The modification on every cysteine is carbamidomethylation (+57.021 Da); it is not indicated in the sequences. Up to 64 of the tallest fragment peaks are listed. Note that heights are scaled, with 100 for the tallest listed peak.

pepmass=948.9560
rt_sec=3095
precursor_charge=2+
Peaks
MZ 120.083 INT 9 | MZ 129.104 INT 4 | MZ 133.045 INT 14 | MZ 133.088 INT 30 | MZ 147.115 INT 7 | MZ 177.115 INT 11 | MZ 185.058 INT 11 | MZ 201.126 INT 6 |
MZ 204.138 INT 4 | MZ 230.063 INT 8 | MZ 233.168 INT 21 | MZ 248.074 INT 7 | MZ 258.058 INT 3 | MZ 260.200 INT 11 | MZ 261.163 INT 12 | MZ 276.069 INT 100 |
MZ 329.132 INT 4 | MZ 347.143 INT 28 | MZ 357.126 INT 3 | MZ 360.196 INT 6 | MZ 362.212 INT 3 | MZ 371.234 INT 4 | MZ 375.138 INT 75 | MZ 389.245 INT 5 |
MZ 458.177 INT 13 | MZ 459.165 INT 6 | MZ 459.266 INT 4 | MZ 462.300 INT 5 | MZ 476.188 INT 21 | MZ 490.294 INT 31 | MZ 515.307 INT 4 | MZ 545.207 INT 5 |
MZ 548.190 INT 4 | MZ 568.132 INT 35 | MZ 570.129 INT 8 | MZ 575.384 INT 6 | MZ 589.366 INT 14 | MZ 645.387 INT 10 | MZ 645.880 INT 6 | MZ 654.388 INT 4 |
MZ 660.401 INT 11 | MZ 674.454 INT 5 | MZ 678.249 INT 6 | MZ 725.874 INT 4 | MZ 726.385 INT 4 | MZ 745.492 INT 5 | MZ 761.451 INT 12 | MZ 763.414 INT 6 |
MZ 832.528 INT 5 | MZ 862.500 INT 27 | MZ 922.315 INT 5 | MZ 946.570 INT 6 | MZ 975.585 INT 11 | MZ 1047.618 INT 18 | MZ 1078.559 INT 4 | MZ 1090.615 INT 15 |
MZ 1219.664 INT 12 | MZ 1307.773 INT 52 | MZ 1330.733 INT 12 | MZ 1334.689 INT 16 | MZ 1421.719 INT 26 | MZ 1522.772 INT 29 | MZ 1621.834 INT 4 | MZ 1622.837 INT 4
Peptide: CDVTSDEDITTAVTELK (prob. 99%)
PTMs: only the fixed ones
Formula: C77H129N19O34S
Intensity explained: 62%
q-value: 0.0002
Taxon: Brochothrix thermosphacta
Matched peaks:
| m/z | ion |
|---|---|
| 129.104 | y1-18 |
| 133.045 | a1 |
| 147.115 | y1 |
| 201.126 | int(VT) |
| 248.074 | a2 |
| 258.058 | b2-18 |
| 260.200 | y2 |
| 276.069 | b2 |
| 347.143 | a3 |
| 357.126 | b3-18 |
| 371.234 | y3-18 |
| 375.138 | b3 |
| 389.245 | y3 |
| 458.177 | b4-18 |
| 476.188 | b4 |
| 490.294 | y4 |
| 545.207 | b5-18 |
| 589.366 | y5 |
| 660.401 | y6 |
| 678.249 | b6 |
| 761.451 | y7 |
| 862.500 | y8 |
| 922.315 | b8 |
| 975.585 | y9 |
| 1090.615 | y10 |
| 1219.664 | y11 |
| 1334.689 | y12 |
| 1421.719 | y13 |
| 1522.772 | y14 |
| 1621.834 | y15 |
| 1622.837 | y15 13C |

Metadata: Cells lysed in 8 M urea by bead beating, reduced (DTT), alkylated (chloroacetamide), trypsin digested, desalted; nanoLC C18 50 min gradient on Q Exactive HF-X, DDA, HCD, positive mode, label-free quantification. Sample conditions: material: bacterial cells; medium: meat simulation medium; time: exponential growth phase. Digestion enzyme: trypsin. Instrument: Q Exactive HF-X, HCD.